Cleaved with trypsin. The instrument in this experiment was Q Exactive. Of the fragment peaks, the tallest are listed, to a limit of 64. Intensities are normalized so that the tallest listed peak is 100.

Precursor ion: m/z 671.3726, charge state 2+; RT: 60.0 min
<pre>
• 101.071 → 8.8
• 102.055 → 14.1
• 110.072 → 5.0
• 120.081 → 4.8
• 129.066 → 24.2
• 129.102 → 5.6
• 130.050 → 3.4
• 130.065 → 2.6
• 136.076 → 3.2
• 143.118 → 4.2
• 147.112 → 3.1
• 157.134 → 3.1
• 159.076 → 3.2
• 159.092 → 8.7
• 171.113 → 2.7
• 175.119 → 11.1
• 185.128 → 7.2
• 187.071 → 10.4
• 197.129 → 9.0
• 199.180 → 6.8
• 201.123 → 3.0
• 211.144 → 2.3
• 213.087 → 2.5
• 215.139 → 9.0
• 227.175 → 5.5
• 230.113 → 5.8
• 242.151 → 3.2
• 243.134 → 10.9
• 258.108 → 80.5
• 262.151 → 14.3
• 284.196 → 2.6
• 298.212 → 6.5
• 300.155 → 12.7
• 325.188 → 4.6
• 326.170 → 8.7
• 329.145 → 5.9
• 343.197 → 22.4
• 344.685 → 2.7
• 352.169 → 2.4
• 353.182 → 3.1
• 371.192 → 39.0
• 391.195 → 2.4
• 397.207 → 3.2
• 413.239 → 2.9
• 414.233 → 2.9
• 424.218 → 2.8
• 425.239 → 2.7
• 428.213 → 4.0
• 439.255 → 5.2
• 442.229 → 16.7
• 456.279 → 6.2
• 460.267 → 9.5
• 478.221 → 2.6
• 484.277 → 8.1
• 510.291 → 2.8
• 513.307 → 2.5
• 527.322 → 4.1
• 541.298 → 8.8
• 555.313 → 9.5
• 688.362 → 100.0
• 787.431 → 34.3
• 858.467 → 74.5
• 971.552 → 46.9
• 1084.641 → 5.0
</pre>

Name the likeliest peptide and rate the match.
AGEIIAVPLSESR [99%]

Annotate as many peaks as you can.
101.071  a2
102.055  E immonium
129.066  b2
143.118  int. AV-CO
157.134  int. IA-CO
159.076  int. GE-CO
171.113  int. AV
175.119  y1
185.128  int. IA
187.071  int. GE
197.129  int. VP
199.180  int. II-CO
201.123  int. LS
211.144  int. PL
215.139  int. EI-CO
227.175  int. II
230.113  a3
243.134  int. EI
258.108  b3
262.151  y2
284.196  int. IAV
298.212  int. IIA
300.155  int. GEI
343.197  a4
344.685  y6(2+)
353.182  b4-H2O
371.192  b4
391.195  y3
413.239  int. GEII
456.279  a5
478.221  y4
484.277  b5
527.322  a6
555.313  b6
688.362  y6
787.431  y7
858.467  y8
971.552  y9
1084.641  y10

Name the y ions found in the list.
y1, y2, y3, y4, y6, y7, y8, y9 and y10.

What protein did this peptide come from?
ATP-dependent 6-phosphofructokinase (pfkA, Q1D577), residues 325 to 337.